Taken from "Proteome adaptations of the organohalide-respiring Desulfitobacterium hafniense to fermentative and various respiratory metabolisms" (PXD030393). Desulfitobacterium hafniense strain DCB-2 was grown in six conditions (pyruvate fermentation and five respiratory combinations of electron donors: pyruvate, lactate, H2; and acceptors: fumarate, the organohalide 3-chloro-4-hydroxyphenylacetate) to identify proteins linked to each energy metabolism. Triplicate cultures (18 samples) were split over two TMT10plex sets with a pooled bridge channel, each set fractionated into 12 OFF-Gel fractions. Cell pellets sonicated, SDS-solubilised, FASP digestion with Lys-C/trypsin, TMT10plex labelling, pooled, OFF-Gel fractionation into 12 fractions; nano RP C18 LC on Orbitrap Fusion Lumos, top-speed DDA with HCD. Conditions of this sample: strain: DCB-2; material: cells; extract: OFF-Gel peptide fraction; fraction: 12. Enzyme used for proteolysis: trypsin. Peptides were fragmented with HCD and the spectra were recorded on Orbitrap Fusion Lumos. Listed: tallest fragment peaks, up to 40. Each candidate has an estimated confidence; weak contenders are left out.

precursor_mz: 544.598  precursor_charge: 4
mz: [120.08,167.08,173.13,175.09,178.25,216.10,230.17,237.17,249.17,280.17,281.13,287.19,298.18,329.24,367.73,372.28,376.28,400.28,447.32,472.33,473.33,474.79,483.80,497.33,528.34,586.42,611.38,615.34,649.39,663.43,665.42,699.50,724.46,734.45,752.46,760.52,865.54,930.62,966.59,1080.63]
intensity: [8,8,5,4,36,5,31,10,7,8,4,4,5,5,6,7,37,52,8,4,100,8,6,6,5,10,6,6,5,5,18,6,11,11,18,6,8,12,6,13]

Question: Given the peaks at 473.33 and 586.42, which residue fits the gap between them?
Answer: The gap is 113.09, which matches leucine or isoleucine (L/I), residue mass 113.08.

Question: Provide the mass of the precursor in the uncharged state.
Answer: 2174.363 Da, i.e. (m/z − 1.00728) × 4.

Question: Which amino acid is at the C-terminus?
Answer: K, that is, lysine.

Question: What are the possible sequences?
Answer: (tmt)-GLPPASITNPSLVIIPK(tmt)
Estimated confidence: 99%

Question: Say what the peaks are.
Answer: 216.10 [internal TN], 230.17 [cleaved tag], 237.17 [y2^2], 280.17 [internal PSL-H2O], 287.19 [b1], 298.18 [internal PSL], 372.28 [a2], 376.28 [y1], 400.28 [b2], 473.33 [y2], 497.33 [b3], 586.42 [y3], 665.42 [b5], 699.50 [y4], 724.46 [a6], 734.45 [b6-H2O], 752.46 [b6], 865.54 [b7], 966.59 [b8], 1080.63 [b9]

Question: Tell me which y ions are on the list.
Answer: y1, y2, y3 and y4.

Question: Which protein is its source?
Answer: 4Fe-4S ferredoxin iron-sulfur binding domain protein (Dhaf_3360, B8G2M8), residues 207 to 223.

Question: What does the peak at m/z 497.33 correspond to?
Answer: m/z 497.33 is assigned as b3, that is, the first 3 residues (GLP), charge 1+.

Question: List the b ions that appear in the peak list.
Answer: b1, b2, b3, b5, b6, b7, b8 and b9.